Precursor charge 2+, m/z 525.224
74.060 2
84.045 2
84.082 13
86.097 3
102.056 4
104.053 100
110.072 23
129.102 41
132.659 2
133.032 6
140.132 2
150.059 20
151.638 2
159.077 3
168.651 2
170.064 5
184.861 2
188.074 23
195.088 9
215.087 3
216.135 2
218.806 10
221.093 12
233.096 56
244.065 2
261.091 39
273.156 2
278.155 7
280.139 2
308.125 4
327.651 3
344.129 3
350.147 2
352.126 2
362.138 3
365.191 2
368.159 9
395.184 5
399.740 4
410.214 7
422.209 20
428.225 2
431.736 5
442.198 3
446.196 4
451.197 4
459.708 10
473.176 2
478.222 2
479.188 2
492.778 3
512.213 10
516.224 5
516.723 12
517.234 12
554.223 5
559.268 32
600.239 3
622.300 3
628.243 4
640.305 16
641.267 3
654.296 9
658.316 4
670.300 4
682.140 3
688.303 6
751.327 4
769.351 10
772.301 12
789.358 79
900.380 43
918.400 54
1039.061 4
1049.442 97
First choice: METEHGSKM [0.99]
Molecular formula: C41H68N12O16S2 | Theoretical neutral mass: 1048.4318 Da | Intensity explained: 73% | Bonds covered: 8 of 8 | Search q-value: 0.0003 | Protein's organism: Homo sapiens | Precursor neutral mass: 1048.433 Da
Interpreted peaks:
74.060 Imm-T
84.045 Imm-E-H2O
84.082 Imm-K-NH3
102.056 Imm-E
104.053 Imm-M
110.072 Imm-H
150.059 y1
195.088 int(HG)
216.135 int(SK)
233.096 a2
261.091 b2
273.156 int(GSK)
278.155 y2
280.139 y5 2+
344.129 b3-H2O
350.147 int(TEH-H2O)
362.138 b3
365.191 y3
368.159 int(TEH)
395.184 y7 2+
410.214 int(HGSK)
422.209 y4
451.197 y8-NH3 2+
459.708 y8 2+
473.176 b4-H2O
516.224 parent-H2O 2+
559.268 y5
628.243 b5
670.300 y6-H2O
688.303 y6
772.301 b7
789.358 y7
900.380 b8
918.400 y8
1049.442 parent

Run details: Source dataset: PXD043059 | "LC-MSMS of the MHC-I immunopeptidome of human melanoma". The origin of the sample is Homo sapiens. Measurement was carried out with no protease digestion. The spectra were recorded on orbitrap.